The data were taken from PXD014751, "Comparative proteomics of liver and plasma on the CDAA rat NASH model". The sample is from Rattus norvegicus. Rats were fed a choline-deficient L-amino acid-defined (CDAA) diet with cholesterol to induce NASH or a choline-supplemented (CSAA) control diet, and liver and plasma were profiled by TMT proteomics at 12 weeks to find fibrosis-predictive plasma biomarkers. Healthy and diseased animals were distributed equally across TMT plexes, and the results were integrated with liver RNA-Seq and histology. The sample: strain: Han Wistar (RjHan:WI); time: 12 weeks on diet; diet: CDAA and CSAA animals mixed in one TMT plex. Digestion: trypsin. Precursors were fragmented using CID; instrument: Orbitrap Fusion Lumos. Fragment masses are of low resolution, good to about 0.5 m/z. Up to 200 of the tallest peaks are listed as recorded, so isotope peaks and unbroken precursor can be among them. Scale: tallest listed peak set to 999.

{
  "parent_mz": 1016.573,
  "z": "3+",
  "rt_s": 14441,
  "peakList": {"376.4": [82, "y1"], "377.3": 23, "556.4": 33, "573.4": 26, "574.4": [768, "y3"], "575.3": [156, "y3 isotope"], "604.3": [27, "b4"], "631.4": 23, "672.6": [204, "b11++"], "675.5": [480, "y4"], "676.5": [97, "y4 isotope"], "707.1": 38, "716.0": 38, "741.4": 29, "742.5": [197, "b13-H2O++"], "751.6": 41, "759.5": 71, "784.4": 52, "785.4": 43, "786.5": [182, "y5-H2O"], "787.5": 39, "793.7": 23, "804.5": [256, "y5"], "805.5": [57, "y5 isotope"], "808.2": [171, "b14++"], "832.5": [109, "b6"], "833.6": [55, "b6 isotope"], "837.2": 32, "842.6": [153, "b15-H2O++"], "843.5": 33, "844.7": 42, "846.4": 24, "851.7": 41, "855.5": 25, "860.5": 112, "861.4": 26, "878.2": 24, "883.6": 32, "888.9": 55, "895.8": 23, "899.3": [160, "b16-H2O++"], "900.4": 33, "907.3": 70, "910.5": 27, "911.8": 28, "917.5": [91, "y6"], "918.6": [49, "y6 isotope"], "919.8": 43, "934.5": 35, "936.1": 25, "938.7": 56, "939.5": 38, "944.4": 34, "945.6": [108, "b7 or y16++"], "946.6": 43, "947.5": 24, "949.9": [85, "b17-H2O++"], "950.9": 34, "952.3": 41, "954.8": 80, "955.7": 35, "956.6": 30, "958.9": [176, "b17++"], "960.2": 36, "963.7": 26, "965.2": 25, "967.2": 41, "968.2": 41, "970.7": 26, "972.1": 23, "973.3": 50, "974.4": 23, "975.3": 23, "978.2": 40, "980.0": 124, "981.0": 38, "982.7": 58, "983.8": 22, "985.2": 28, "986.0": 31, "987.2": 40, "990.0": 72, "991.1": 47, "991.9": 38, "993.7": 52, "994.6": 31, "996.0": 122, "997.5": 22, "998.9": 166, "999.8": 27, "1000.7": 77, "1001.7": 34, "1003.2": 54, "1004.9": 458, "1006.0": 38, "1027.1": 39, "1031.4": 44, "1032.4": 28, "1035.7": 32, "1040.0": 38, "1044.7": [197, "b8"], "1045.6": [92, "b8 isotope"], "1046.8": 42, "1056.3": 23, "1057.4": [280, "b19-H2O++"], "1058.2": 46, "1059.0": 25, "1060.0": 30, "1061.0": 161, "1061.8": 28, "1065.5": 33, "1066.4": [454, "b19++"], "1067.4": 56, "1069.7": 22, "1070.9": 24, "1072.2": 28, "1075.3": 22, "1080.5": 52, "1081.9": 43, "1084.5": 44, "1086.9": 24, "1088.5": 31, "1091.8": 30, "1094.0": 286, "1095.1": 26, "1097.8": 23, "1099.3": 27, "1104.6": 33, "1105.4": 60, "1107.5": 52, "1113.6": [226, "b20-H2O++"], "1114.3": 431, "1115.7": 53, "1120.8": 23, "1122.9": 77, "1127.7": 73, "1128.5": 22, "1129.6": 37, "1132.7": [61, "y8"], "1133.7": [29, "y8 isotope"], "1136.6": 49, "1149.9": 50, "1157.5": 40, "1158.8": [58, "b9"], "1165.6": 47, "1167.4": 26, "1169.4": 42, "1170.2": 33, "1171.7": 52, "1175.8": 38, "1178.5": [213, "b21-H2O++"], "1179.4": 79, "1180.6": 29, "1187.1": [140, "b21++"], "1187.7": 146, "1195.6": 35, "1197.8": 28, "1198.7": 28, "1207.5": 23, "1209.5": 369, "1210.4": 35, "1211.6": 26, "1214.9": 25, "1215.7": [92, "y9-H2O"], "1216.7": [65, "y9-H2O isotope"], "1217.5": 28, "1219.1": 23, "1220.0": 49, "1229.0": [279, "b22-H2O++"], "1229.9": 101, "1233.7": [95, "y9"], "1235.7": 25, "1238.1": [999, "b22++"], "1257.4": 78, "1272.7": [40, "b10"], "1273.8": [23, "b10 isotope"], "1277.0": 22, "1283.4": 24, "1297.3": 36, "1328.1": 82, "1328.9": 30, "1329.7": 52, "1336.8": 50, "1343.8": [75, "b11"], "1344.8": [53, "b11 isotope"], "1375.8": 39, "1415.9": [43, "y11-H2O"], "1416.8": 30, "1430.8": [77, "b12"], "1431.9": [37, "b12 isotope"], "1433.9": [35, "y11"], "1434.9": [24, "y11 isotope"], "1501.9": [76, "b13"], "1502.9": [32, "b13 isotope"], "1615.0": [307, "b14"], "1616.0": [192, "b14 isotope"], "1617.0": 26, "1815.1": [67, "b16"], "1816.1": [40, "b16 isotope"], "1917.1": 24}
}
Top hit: (tmt)-FGGIDILVNNASAISLTNTLETPTK(tmt), probability 99%
Mods: a TMT 6/10/11-plex tag on the N-terminus and a TMT 6/10/11-plex tag on K25 | Molecular formula: C130[13C]8H229N31[15N]2O43 | Monoisotopic mass: 3046.6956 Da | Matched intensity: 51% | Bonds covered: 16 of 24 | From protein: Hydroxysteroid dehydrogenase-like protein 2 (Hsdl2, Q4V8F9) | Location: 92-116 | Taxon: Rattus norvegicus